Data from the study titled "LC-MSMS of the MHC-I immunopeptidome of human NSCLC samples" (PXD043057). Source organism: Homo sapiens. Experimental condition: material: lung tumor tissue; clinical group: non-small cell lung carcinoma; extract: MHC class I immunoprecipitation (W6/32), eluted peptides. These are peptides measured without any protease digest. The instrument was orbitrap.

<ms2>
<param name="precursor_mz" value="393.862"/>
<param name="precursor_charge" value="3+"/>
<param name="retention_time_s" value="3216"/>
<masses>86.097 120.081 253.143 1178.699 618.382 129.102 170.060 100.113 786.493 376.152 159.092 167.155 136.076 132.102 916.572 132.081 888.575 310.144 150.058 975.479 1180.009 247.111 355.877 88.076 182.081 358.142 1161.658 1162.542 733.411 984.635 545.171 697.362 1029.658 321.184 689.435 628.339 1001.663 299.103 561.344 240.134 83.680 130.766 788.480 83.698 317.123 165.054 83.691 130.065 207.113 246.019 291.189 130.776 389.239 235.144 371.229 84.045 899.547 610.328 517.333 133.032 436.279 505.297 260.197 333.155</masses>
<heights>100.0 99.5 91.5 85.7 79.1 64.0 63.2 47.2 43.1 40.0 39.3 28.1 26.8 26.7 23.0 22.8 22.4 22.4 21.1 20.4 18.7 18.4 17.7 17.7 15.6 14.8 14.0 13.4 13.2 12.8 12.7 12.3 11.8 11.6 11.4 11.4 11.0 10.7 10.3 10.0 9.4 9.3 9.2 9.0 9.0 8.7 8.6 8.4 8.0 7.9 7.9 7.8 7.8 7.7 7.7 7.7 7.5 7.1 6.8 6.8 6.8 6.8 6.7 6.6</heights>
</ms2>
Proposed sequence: WEMDTKEKL
Probability: 99%
PTMs: none | Chemical formula: C52H82N12O17S | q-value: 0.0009 | Organism: Homo sapiens | Measured neutral mass: 1178.564 Da
Peak annotations: 84.045 immonium E-H2O | 86.097 immonium L/I | 132.102 y1 | 159.092 immonium W | 260.197 y2 | 371.229 y3-H2O | 389.239 y3 | 517.333 y4 | 618.382 y5 | 733.411 y6 | 975.479 y8-H2O